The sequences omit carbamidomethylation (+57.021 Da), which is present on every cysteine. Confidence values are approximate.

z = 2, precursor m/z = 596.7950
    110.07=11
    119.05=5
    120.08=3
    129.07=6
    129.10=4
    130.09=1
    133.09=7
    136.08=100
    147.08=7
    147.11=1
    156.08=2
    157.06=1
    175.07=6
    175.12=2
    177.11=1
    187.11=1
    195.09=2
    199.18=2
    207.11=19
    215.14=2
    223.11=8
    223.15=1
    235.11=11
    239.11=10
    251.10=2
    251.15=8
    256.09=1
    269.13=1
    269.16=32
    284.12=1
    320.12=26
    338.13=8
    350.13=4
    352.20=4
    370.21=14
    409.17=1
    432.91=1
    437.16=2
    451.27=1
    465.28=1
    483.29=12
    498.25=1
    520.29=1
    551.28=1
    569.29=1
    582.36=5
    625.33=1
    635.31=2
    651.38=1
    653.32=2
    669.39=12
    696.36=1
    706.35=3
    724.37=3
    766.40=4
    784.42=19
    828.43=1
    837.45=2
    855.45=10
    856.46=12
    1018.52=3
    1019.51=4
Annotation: 269.16 -> y2 | 370.21 -> y3 | 483.29 -> y4 | 582.36 -> y5 | 669.39 -> y6 | 784.42 -> y7 | 855.45 -> y8 | 1018.52 -> y9 | 175.07 -> b2 | 338.13 -> b3 | 409.17 -> b4 | 251.15 -> y2-H2O | 352.20 -> y3-H2O | 465.28 -> y4-H2O | 651.38 -> y6-H2O | 766.40 -> y7-H2O | 837.45 -> y8-H2O | 157.06 -> b2-H2O | 320.12 -> b3-H2O | 147.08 -> a2 | 187.11 -> SV internal | 207.11 -> YA-CO internal | 215.14 -> LT internal | 223.11 -> SY-CO internal | 235.11 -> YA internal | 239.11 -> TH internal | 251.10 -> SY internal | 350.13 -> YAD internal | 437.16 -> SYAD internal | 110.07 -> imm. H | 136.08 -> imm. Y | 1019.51 -> y9 isotope
Assignment: SSYADSVLTHL, probability 99%
Formula: C52H81N13O19
Calculated monoisotopic mass: 1191.5772 Da
Error: -1.4 ppm
Bonds covered: 8 of 10
Organism: Homo sapiens
Observed mass: 1191.575 Da

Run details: The material is from Homo sapiens. Fragmentation used: HCD.